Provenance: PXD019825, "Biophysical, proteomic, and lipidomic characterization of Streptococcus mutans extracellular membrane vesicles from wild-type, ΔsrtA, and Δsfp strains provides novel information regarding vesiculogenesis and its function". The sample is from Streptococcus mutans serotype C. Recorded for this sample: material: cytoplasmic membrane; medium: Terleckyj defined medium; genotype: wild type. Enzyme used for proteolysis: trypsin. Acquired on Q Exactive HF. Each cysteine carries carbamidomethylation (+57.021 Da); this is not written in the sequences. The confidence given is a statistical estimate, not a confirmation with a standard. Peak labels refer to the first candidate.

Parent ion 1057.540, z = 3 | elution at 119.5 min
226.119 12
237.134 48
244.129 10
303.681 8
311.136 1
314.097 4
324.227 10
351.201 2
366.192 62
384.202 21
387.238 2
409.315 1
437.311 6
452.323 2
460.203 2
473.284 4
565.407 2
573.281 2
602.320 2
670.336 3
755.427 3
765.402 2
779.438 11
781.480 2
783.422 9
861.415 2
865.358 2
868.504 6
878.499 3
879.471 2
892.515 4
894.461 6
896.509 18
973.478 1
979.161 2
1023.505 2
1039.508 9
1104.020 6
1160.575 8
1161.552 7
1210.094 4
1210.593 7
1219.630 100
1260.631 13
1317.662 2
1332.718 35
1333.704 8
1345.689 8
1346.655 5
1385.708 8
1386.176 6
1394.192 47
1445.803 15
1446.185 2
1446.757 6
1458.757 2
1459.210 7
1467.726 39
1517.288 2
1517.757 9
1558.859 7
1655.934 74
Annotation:
- 473.284: y4
- 602.320: y5
- 366.192: y6^2+
- 861.415: y15^2+
- 1039.508: y18^2+
- 1104.020: y19^2+
- 1160.575: y20^2+
- 1210.094: y21^2+
- 1260.631: y22^2+
- 1345.689: y24^2+
- 1394.192: y25^2+
- 1467.726: y26^2+
- 1517.288: y27^2+
- 237.134: b2
- 384.202: b3
- 973.478: y17-18^2+
- 1385.708: y25-17^2+
- 1458.757: y26-18^2+
- 1459.210: y26-17^2+
- 1210.593: y21^2+ isotope
Peptide call: HVFPGLTVLENLEMGAFLSNNREENLAR [probable]
Mods: none
Theoretical neutral mass: 3169.5979 Da
Cleavages seen: 13 of 27
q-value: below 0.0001
Protein: ABC transporter ATP-binding protein (IGS65_000440, A0AAX1K2H8)
Position in protein: 88-115
Species: Streptococcus mutans